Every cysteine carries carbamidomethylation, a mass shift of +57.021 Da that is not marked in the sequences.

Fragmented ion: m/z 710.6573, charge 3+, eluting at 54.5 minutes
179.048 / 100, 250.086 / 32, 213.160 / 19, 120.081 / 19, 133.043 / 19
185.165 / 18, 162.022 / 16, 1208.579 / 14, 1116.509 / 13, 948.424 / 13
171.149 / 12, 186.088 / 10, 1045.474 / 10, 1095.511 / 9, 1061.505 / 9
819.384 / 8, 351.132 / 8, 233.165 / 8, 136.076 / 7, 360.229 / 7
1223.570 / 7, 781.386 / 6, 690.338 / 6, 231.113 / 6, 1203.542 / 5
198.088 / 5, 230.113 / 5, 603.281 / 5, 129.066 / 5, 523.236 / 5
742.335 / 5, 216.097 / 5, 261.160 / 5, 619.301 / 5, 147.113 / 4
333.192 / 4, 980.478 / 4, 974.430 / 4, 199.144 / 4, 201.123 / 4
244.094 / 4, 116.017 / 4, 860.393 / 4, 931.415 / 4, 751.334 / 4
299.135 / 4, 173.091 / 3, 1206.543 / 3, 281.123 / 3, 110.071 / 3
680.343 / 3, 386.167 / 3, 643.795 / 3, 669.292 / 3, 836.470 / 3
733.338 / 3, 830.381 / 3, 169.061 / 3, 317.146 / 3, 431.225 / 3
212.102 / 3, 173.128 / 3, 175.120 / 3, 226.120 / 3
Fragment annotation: y1 179.048; y2 250.086; y3 351.132; b2 186.088; b8 830.381; b10 974.430; b11 1045.474; b11++ 523.236; b12 1116.509; b13 1203.542; b2-NH3 169.061; b6-NH3 669.292; b14-H2O++ 643.795; b16-H2O++ 751.334; int. GA 129.066; int. TA 173.091; int. SL-CO 173.128; int. QS-H2O 198.088; int. SL 201.123; int. TQ-H2O 212.102; int. QS 216.097; int. TQ 230.113; int. LF-CO 233.165; int. LF 261.160; int. STQ-H2O 299.135; int. STQ 317.146; immonium H 110.071; immonium F 120.081; immonium C(cam) 133.043; immonium Y 136.076
Sequences that fit:
- GQYVHTGSSGAASTQSLFTAC, very likely, 90%
Mass error: +0.8 ppm; Matched intensity: 58%; Backbone bonds with an ion: 9 of 20; Protein's organism: Homo sapiens; Termini: one end was not made by the enzyme; Order taken from the database: G1-Q2, Y3-S8, S9-G10, T14-F18

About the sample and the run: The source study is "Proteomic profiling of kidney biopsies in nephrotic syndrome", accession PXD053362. The sample analysed here came from Homo sapiens. Conditions of this sample: material: laser-microdissected kidney biopsy tissue (FFPE); clinical group: idiopathic nephrotic syndrome. Digest: trypsin. Spectra were acquired by HCD fragmentation; the instrument was Orbitrap Exploris 480.